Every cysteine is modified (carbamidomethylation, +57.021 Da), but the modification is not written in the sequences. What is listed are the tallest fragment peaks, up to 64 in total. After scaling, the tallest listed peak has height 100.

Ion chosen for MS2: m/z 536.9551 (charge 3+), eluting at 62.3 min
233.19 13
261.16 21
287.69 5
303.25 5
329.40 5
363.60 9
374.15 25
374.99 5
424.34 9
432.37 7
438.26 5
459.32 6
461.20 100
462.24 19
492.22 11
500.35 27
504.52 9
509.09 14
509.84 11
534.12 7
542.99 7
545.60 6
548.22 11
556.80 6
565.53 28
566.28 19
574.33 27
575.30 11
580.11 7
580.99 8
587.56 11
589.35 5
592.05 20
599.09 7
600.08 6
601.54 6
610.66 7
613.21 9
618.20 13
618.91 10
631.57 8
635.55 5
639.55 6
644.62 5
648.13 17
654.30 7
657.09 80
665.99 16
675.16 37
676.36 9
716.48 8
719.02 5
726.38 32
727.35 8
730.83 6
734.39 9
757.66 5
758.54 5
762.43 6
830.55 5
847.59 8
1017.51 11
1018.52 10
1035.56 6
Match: LFSSLGELSTISAQR
Confidence in the match: high
Lower-ranked matches: none
Modifications: none; Calculated monoisotopic mass: 1607.8519 Da; Precursor error: -5.2 ppm; Intensity explained: 41%; Cleavages seen: 7 of 14; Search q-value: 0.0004; Precursor neutral mass: 1607.843 Da
Assigned peaks:
y3 374.15
y4 461.20
y5 574.33
y5 2+ 287.69
y7 762.43
y8 2+ 438.26
b2 261.16
b5 548.22
b7 734.39
b8 2+ 424.34
b10 1035.56
b12 2+ 618.20
y13-H2O 2+ 665.99
b10-H2O 1017.51
a2 233.19
y13 2+ or y6 675.16
y3 iso1 374.99
y4 iso1 462.24
y5 iso1 575.30

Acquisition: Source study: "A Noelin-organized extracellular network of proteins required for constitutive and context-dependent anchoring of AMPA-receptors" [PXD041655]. The study covers Mus musculus and Rattus norvegicus. Experimental condition: method: Orbitrap Elite, nanoLC-MS/MS, CID top-10, positive; genotype: wild type; treatment: affinity purification with anti-His-tag antibody. Digestion of the proteins employed trypsin. Fragmented by CID. Low-resolution MS/MS; allow 0.5 m/z on fragment masses.